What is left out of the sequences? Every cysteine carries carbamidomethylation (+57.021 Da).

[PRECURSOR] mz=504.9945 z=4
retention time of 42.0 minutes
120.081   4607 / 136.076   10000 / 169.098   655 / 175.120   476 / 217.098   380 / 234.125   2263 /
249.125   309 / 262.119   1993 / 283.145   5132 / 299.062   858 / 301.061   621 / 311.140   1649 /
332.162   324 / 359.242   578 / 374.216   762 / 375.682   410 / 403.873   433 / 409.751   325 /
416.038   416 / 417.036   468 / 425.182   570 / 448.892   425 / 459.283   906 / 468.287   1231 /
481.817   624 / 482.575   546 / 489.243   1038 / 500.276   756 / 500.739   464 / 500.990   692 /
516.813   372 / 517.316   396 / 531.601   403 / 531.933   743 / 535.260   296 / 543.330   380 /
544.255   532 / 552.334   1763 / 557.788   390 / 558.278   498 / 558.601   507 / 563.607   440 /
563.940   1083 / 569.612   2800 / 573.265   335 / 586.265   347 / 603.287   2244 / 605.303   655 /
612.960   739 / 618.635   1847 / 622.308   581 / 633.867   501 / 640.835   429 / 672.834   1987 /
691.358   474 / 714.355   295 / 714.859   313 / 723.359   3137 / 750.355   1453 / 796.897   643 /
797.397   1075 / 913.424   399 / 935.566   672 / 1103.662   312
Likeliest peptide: YFNFTTEDHKM(ox)VEALR
Confidence: 99%
Other possibilities: none in contention
Modifications: oxidation on M11 | Calculated monoisotopic mass: 2015.9411 Da | Explained intensity: 66% | Bond coverage: 10 of 15 | Protein: Protection of telomeres protein 1 (POT1, Q9NUX5) | Precursor neutral mass: 2015.949 Da | Order taken from the database: H9-E13, A14-L15
Ions assigned: 175.12 y1 +R, 359.24 y3 +AL, 500.28 y8^2, 557.79 y9^2 +D, 622.31 y10^2 +E, 672.83 y11^2 +T, 448.89 y11^3, 723.36 y12^2 +T, 482.58 y12^3, 796.90 y13^2 +F, 531.60 y13^3, 569.61 y14^3 +N, 618.64 y15^3 +F, 311.14 b2 +YF, 425.18 b3 +N, 640.84 y11-CH4SO^2, 691.36 y12-CH4SO^2, 714.36 y12-H2O^2, 283.15 a2, 500.74 parent-NH3^4, 234.13 int(FN-CO), 249.13 int(FT), 262.12 int(FN), 120.08 imm. F, 136.08 imm. Y, 500.99 parent-NH3^4 13C, 531.93 y13^3 13C, 714.86 y12-H2O^2 13C, 797.40 y13^2 13C

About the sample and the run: The biological material was derived from Homo sapiens. Protein digestion was performed with trypsin. Peptide fragmentation: HCD.